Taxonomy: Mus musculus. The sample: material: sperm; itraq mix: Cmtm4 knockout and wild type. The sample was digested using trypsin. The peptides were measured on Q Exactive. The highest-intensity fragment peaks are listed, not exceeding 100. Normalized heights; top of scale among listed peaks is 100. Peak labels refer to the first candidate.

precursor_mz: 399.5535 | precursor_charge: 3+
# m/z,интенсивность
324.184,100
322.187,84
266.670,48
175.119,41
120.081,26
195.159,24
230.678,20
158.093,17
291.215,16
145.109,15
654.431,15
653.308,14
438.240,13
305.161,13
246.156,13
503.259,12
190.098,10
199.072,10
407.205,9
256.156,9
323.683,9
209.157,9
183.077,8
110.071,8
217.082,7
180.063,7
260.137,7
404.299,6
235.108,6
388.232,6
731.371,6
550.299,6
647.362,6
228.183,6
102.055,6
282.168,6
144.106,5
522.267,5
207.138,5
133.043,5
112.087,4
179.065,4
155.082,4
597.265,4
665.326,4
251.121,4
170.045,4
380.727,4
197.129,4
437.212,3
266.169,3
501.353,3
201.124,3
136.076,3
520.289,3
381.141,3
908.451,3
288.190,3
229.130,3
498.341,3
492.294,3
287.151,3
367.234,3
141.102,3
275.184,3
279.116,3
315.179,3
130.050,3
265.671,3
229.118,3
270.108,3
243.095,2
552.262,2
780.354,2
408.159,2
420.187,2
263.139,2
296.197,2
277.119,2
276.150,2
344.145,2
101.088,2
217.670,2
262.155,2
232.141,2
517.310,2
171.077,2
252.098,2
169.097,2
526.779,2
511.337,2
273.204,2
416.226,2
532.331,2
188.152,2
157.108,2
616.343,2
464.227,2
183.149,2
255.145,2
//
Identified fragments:
175.12 → y1 +R
322.19 → y2 +F
550.30 → y4 +EV
665.33 → y5 +D
780.35 → y6 +D
209.16 → b1(2+) +[+144.1021]-K[+144.1021]
532.33 → b2 +D
266.67 → b2(2+)
647.36 → b3 +D
324.18 → b3(2+)
438.24 → b5(2+) +EV
157.11 → y1-18
158.09 → y1-17
305.16 → y2-17
315.18 → b3-18(2+)
503.26 → b6-17(2+)
201.12 → internal EV-28
229.12 → internal EV
344.15 → internal DEV
102.06 → imm(E)
112.09 → imm(R-17)
120.08 → imm(F)
145.11 → whole tag
Peptide matches: {"[+144.1021]-K[+144.1021]DDEVFR": "98%"}
Precursor mass error: -4.5 ppm
Share of listed intensity explained: 53%
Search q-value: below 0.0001
Taxon: Mus musculus
Observed mass: 1195.639 Da